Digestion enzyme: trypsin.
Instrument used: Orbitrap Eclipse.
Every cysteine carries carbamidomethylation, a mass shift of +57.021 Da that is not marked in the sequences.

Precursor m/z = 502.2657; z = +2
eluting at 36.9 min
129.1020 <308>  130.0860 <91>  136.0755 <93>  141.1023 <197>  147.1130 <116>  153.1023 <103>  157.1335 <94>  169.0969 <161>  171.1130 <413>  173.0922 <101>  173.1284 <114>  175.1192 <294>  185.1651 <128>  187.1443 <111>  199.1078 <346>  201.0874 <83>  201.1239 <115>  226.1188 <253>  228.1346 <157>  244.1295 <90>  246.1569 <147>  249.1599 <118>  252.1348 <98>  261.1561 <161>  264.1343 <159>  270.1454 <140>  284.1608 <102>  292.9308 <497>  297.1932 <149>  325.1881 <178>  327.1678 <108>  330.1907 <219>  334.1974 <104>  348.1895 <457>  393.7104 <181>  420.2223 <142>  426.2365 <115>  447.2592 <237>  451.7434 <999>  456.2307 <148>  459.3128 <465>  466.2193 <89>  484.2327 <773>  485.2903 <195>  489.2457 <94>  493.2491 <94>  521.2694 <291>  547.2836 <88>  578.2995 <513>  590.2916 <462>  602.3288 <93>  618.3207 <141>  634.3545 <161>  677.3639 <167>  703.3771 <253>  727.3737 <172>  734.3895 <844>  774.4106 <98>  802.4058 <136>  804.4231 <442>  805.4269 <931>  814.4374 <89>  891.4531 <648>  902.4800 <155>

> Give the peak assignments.
147.11  y1
261.16  y2
348.19  y3
447.26  y4
578.30  y5
677.36  y6
734.39  y7
805.43  y8
902.48  y9
451.74  y9^2+
199.11  b2
270.15  b3
327.17  b4
426.24  b5
129.10  y1-18
130.09  y1-17
244.13  y2-17
252.13  b3-18
171.11  a2
226.12  internal PAG
228.13  internal AGV
325.19  internal PAGV
456.23  internal PAGVM

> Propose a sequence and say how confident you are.
TPAGVMVSNK (99%)
Probable second peptide in the scan: ISTLTNEAR [z=2] - y1 175.12, b2 201.12, y2 246.16, y4 489.25, y5 590.29, y6 703.38, y7 804.42, y8 891.45